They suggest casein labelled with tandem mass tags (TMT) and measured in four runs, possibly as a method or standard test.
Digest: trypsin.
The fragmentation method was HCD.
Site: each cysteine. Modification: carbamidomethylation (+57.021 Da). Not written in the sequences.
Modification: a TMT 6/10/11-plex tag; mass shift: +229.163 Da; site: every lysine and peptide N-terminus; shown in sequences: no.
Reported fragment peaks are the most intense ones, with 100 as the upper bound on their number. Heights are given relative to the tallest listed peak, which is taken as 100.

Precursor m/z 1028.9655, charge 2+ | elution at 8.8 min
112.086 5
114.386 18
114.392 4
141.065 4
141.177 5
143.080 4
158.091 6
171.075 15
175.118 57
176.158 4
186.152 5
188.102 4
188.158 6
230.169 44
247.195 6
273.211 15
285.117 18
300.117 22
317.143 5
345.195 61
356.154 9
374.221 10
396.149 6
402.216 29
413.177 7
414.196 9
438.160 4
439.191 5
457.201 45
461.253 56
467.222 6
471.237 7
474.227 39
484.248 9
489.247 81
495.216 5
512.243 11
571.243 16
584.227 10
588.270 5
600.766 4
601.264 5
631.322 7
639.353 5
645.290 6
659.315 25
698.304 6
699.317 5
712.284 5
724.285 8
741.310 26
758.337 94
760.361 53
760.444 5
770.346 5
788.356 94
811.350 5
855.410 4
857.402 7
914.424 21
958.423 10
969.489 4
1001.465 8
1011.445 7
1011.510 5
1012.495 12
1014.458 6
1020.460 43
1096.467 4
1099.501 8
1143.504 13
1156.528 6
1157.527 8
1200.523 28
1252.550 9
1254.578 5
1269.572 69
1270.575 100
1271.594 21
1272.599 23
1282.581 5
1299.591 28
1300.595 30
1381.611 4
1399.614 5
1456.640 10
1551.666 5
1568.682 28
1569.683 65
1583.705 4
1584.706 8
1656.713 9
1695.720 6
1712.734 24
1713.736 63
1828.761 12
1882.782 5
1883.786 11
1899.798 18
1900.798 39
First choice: DGSP[+15.9949]GEP[+15.9949]GANGVP[+15.9949]GNP[+15.9949]GER - 0.75
Neutral mass: 2055.916 Da
What each peak is: 112.09 is imm R-NH3, 143.08 is internal P[+15.9949]G-CO, 158.09 is y1-NH3, 171.08 is internal P[+15.9949]G, 175.12 is y1, 230.17 is tag ion, 285.12 is internal P[+15.9949]GN, 300.12 is internal P[+15.9949]GE, 345.20 is b1, 356.15 is internal P[+15.9949]GAN, 374.22 is a2, 402.22 is b2, 413.18 is internal P[+15.9949]GANG, 457.20 is y4-NH3, 461.25 is a3, 471.24 is b3-H2O, 474.23 is y4, 489.25 is b3, 512.24 is internal P[+15.9949]GANGV, 571.24 is y5-NH3, 584.23 is internal P[+15.9949]GNP[+15.9949]GE, 588.27 is y5, 631.32 is a5, 645.29 is y6, 659.32 is b5, 741.31 is y7-NH3, 758.34 is y7, 760.36 is a6, 770.35 is b6-H2O, 788.36 is b6, 857.40 is y8, 914.42 is y9, 958.42 is b8, 1011.45 is b9-H2O, 1020.46 is parent-NH3++, 1099.50 is y11, 1143.50 is b10, 1156.53 is y12, 1157.53 is y12 isotope, 1200.52 is b11, 1252.55 is y13-NH3, 1269.57 is y13, 1270.58 is y13 isotope, 1271.59 is a12, 1272.60 is a12 isotope, 1299.59 is b12, 1300.60 is b12 isotope, 1551.67 is y16-NH3, 1568.68 is y16, 1583.71 is b15, 1695.72 is y18-NH3, 1712.73 is y18